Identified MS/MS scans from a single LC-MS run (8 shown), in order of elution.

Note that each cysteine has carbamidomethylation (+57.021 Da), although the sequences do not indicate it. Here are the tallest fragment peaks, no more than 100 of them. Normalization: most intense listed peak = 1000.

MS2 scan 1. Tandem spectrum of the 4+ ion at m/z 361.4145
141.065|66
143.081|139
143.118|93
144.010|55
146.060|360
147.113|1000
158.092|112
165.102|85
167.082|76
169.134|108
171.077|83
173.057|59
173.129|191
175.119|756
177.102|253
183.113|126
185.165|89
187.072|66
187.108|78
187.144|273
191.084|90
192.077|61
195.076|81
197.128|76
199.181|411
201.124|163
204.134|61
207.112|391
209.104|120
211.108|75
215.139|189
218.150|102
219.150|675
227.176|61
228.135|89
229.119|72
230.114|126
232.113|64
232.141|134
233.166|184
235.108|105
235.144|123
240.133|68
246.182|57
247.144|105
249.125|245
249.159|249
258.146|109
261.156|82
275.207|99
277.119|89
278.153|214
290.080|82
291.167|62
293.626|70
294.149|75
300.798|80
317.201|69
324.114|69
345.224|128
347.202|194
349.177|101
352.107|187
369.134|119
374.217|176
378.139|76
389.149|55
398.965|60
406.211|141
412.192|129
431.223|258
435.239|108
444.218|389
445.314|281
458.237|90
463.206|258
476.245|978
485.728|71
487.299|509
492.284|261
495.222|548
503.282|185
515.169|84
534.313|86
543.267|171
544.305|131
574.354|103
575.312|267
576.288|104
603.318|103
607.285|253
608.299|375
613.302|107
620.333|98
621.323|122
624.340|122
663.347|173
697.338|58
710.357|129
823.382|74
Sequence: CAHYVDGPHCVK
ID confidence: 90%
Not ruled out: none
Chemical formula: C61H91N19O18S2
Intensity explained: 10%
Bonds covered: 6 of 11
Source protein: Receptor protein-tyrosine kinase (Egfr, A0ABK0LZB0)
Labelled peaks: {"147.113": "y1", "543.267": "y4", "406.211": "y3", "369.134": "b3", "349.177": "y6^2+", "697.338": "y6", "246.182": "y2"}

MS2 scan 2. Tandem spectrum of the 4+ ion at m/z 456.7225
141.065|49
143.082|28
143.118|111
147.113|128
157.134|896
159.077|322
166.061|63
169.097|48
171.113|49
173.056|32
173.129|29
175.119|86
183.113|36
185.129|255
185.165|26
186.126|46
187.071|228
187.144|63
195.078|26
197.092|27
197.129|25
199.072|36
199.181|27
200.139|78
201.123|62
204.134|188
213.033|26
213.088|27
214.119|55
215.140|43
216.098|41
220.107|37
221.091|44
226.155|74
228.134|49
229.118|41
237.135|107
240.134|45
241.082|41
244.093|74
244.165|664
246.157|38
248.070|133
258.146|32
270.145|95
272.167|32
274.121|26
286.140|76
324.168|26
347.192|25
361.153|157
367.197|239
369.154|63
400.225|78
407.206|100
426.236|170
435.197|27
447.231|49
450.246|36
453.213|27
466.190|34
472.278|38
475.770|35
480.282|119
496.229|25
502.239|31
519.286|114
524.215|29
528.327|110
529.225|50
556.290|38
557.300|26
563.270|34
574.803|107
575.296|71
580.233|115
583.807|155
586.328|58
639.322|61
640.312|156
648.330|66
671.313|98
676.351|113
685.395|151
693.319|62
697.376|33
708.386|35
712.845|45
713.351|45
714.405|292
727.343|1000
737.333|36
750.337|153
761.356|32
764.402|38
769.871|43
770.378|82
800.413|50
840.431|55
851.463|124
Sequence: DAVNEEESVHWQRPK
ID confidence: 99%
Not ruled out: none
Chemical formula: C78H118N24O27
Intensity explained: 32%
Bonds covered: 12 of 14
Labelled peaks: {"244.165": "y2", "159.077": "a2", "714.405": "y5", "187.071": "b2", "426.236": "y6^2+", "583.807": "y9^2+", "147.113": "y1", "851.463": "y6", "519.286": "y8^2+", "528.327": "y4", "574.803": "y9-18^2+", "286.140": "b3", "226.155": "y2-18", "575.296": "y9-17^2+", "648.330": "y10^2+", "639.322": "y10-18^2+", "529.225": "b5", "713.351": "y11^2+ isotope", "712.845": "y11^2+", "769.871": "y12^2+", "475.770": "y7^2+", "697.376": "y5-17", "761.356": "y12-17^2+", "258.146": "a3", "324.168": "int SVH"}
Likely also present: YGLNMCR/2 at m/z 457.20, with y1 175.119, b2 221.091, y3 466.190, y4 580.233, y5 693.319, y6 750.337

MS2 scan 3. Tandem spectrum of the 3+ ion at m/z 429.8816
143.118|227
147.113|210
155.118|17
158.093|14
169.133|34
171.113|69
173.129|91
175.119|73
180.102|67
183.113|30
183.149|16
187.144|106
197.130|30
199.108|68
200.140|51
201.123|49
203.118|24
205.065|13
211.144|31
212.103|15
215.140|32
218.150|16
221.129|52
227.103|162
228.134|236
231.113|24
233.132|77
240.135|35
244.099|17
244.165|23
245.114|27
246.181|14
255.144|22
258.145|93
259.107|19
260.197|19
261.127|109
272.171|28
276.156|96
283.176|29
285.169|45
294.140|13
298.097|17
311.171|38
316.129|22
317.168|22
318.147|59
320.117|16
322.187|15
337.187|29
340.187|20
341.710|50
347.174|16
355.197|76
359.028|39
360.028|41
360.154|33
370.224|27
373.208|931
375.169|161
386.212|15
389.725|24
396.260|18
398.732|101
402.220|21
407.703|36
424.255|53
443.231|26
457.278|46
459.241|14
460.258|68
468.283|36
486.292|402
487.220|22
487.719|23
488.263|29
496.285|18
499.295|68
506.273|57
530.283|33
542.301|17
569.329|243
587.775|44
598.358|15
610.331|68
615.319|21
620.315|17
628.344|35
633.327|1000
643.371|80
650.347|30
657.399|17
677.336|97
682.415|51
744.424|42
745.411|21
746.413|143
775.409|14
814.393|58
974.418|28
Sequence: ISLCHGNPSFR
ID confidence: 90%
Not ruled out: none
Chemical formula: C55H86N18O16S
Intensity explained: 9%
Bonds covered: 9 of 10
Source protein: C3 and PZP-like, alpha-2-macroglobulin domain containing 8 (Mug6, A0A8I6AG69)
Labelled peaks: {"677.336": "y6", "173.129": "a2", "175.119": "y1", "814.393": "y7", "506.273": "y4", "201.123": "b2", "587.775": "y10^2+", "407.703": "y7^2+", "183.113": "b2-18", "488.263": "y4-18", "974.418": "y8", "487.719": "y8^2+", "620.315": "y5", "322.187": "y2", "158.093": "y1-17"}
Likely also present: GGIM(+15.99)LPEK/2 at m/z 430.73, with y1 147.113, b3 228.134, y2 276.156, y3 373.208, b4 375.169, y4 486.292, y5 633.327, y6 746.413

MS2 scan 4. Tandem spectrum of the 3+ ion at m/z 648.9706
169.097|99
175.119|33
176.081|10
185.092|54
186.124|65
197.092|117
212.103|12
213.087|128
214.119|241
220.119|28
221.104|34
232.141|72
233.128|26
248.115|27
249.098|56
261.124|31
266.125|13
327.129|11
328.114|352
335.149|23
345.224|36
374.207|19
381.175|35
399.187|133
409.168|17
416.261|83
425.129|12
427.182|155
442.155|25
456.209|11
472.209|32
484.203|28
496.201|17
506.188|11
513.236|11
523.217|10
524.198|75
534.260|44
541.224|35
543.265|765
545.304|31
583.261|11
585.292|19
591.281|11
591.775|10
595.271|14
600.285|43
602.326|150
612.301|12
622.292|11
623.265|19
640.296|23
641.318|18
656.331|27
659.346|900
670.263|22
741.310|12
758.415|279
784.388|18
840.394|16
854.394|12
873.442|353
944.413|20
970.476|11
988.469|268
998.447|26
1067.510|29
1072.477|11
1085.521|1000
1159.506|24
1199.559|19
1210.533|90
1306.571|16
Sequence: QHPYLFSQCQAIHCR
ID confidence: 90%
Not ruled out: none
Chemical formula: C84H125N27O23S2
Intensity explained: 5%
Bonds covered: 11 of 14
Source protein: Leukotriene A-4 hydrolase (Lta4h, P30349)
Labelled peaks: {"249.098": "b2-17", "175.119": "y1", "472.209": "y3", "248.115": "b2-18", "656.331": "y5", "1159.506": "y9", "335.149": "y2", "944.413": "y7", "585.292": "y4", "784.388": "y6", "1306.571": "y10", "840.394": "y13^2+", "266.125": "b2", "1072.477": "y8", "622.292": "b5-17"}
Likely also present: VNPDDVGGEALGR/2 at m/z 649.82, with b2 214.119, y2 232.141, y3 345.224, y4 416.261, b5 541.224, y5 545.304, y6 602.326, b6 640.296, y7 659.346, y8 758.415, y9 873.442, y10 988.469, y11 1085.521, y12 1199.559

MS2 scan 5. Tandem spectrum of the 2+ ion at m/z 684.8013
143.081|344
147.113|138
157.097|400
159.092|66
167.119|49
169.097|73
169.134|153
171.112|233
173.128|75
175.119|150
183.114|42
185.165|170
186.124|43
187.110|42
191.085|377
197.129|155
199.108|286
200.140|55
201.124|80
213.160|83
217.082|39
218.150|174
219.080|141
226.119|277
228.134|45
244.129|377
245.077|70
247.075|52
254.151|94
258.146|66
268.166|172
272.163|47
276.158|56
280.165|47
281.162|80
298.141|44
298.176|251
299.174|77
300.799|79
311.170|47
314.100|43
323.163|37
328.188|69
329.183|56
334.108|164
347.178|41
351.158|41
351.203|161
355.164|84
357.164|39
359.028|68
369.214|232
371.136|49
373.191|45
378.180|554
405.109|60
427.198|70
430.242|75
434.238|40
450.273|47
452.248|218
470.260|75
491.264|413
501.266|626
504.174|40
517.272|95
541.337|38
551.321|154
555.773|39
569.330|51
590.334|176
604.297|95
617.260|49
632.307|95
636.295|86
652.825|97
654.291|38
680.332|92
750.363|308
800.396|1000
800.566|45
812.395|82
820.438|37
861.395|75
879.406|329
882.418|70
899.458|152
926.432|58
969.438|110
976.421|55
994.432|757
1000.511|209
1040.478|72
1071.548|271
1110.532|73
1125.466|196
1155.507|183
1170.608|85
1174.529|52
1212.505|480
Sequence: GVSMDECVLCAK
ID confidence: 99%
Not ruled out: none
Chemical formula: C54H93N15O20S3
Intensity explained: 36%
Bonds covered: 10 of 11
Source protein: Formimidoyltransferase-cyclodeaminase (Ftcd, O88618)
Labelled peaks: {"994.432": "y8", "378.180": "y3", "1212.505": "y10", "491.264": "y4", "157.097": "b2", "244.129": "b3", "879.406": "y7", "750.363": "y6", "226.119": "b3-18", "1125.466": "y9", "590.334": "y5", "218.150": "y2", "334.108": "int SMD", "147.113": "y1", "201.124": "y2-17", "861.395": "y7-18", "405.109": "int DEC", "200.140": "y2-18", "976.421": "y8-18", "373.191": "int CVL", "504.174": "int DECV"}
Likely also present: TPVATVPAMPQEK/2 at m/z 684.87, with b2 199.108, b3 298.176, b4 369.214, b5 470.260, y4 501.266, b6 569.330, y5 632.307, y7 800.396, y9 1000.511, y10 1071.548

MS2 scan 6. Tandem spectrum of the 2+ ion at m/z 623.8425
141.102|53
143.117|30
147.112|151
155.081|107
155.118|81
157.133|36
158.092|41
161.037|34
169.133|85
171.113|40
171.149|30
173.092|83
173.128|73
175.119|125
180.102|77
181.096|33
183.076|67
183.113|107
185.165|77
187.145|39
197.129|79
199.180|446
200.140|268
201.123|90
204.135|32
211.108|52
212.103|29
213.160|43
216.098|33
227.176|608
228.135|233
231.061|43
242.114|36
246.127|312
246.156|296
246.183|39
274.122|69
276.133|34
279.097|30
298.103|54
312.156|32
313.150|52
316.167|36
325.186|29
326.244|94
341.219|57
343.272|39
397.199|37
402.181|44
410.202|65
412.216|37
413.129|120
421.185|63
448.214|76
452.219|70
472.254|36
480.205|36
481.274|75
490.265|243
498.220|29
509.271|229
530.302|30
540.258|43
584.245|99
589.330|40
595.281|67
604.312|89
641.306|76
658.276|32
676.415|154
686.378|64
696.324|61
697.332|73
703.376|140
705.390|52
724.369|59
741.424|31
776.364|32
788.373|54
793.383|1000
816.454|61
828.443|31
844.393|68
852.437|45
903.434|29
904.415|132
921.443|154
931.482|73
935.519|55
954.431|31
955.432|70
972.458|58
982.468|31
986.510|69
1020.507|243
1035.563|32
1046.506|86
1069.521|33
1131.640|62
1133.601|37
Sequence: ILVQPTFSDAR
ID confidence: 99%
Not ruled out: none
Chemical formula: C56H91N15O17
Intensity explained: 39%
Bonds covered: 9 of 10
Source protein: Kinesin family member 13B (Kif13b, A0ABK0LK29)
Labelled peaks: {"793.383": "y7", "227.176": "b2", "199.180": "a2", "246.156": "y2", "1020.507": "y9", "921.443": "y8", "904.415": "y8-17", "175.119": "y1", "326.244": "b3", "448.214": "y4", "452.219": "y8-18^2+", "595.281": "y5", "696.324": "y6", "341.219": "int LVQ", "158.092": "y1-17", "397.199": "y7^2+", "1133.601": "y10", "776.364": "y7-17", "325.186": "int VQP", "903.434": "y8-18"}

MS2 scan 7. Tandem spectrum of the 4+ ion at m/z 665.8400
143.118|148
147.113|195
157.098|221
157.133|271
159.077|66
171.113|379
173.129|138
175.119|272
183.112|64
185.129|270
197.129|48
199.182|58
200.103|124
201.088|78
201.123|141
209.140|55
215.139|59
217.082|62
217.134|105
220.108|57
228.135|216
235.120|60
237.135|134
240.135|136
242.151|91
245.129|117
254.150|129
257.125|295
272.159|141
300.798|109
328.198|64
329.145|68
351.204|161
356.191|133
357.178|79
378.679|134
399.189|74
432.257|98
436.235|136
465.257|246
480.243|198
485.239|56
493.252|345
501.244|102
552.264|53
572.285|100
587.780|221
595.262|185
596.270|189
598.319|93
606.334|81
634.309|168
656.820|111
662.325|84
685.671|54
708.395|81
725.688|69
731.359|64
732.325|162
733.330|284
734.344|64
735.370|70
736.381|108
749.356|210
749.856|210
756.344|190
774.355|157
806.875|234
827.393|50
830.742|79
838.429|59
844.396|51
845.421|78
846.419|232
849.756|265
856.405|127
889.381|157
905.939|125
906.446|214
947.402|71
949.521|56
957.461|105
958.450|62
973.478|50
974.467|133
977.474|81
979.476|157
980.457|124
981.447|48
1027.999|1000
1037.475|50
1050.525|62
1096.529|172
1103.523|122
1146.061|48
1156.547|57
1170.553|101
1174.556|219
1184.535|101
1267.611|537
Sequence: LGAQVHPFVVDCSQREEIYSAVR
ID confidence: 99%
Not ruled out: none
Chemical formula: C116H182N34O36S
Intensity explained: 34%
Bonds covered: 15 of 22
Labelled peaks: {"1027.999": "y17^2+", "171.113": "b2", "257.125": "int GAQ", "175.119": "y1", "849.756": "y22^3+", "806.875": "y13^2+", "906.446": "y15^2+ isotope", "749.856": "y12^2+ isotope", "749.356": "y12^2+", "1096.529": "y18^2+", "979.476": "y16^2+", "143.118": "a2", "356.191": "int GAQV", "856.405": "y14^2+", "905.939": "y15^2+", "501.244": "int SQRE", "432.257": "y4", "242.151": "b3", "662.325": "b12^2+", "606.334": "b6", "708.395": "y6", "830.742": "y21^3+", "731.359": "y18^3+", "328.198": "y3-17", "949.521": "b9", "685.671": "y17^3+", "1146.061": "y19^2+"}

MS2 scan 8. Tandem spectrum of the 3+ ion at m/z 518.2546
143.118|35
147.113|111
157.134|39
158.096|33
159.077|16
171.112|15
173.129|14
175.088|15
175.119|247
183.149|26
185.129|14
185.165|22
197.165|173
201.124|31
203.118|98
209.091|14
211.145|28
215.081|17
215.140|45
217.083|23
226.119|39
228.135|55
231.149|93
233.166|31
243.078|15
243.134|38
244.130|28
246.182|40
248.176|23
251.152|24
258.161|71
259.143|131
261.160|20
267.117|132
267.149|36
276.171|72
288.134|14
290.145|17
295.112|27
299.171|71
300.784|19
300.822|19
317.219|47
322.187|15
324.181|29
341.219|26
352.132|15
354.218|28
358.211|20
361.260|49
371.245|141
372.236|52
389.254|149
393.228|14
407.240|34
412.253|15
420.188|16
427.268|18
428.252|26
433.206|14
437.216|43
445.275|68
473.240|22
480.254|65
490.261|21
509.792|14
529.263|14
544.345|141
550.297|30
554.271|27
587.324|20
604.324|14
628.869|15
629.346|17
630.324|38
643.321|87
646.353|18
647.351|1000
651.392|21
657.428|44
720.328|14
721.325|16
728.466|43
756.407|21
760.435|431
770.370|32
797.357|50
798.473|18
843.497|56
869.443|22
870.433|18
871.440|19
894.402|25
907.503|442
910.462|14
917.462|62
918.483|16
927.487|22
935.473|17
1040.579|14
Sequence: HLGVM(+15.99)AGDIYSAFR
ID confidence: 90%
Not ruled out: none
Chemical formula: C69H105N19O20S
Intensity explained: 11%
Bonds covered: 10 of 13
Labelled peaks: {"175.119": "y1", "643.321": "y5", "480.254": "y4", "797.357": "b8", "407.240": "b4", "554.271": "b5", "251.152": "b2", "756.407": "y6", "871.440": "y7", "322.187": "y2", "910.462": "b9", "393.228": "y3"}
Likely also present: M(+15.99)FGIDKDAIVQAVK/3 at m/z 517.61, with y1 147.113, y2 246.182, b2 295.112, y3 317.219, b3 352.132, y4 445.275, y5 544.345, y6 657.428, y7 728.466, y8 843.497, b8 894.402

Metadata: Species of origin: Rattus norvegicus. Sample conditions: strain: Sprague-Dawley; material: liver; treatment: disulfiram; dose: 100 mg/kg body weight; medium: standard diet; time: 12 weeks. enzyme=trypsin. How were the spectra acquired? On Q Exactive, using HCD.